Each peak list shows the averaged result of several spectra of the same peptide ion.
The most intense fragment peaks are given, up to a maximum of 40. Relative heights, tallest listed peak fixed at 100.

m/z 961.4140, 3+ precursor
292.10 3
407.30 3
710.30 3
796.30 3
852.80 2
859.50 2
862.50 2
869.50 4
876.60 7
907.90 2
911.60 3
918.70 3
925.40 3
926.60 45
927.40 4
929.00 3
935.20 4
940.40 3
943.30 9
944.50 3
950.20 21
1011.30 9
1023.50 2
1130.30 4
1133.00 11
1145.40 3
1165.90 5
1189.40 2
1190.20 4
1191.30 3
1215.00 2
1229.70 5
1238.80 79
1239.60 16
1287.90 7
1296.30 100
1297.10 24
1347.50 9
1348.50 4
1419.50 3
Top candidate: YQDPDNEVALFATAPYDHEDEEADK - probable
Modified residues: none
Calculated monoisotopic mass: 2881.2202 Da
Matched intensity: 57%
Backbone bonds with an ion: 7 of 24
From protein: Pre-mRNA-splicing factor prp1 (prp1, Q12381)
Organism: Schizosaccharomyces pombe
Residues the ladder does not order: Y1-Q2, N6-E7, V8-L10, F11-A14, P15-K25
Fragment annotation:
y23++ 1296.30
y22++ 1238.80
y20++ 1133.00
b8-H2O 943.30
y18++ 1011.30
y11 1347.50
y22-H2O++ 1229.70
y11 13C 1348.50
y15++ 869.50
y21++ 1190.20
b10 1145.40
b3 407.30
b2 292.10

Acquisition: Material from Schizosaccharomyces pombe was analysed. Acquired with CID fragmentation. Fragments were measured at unit resolution, so match them within 0.5 m/z.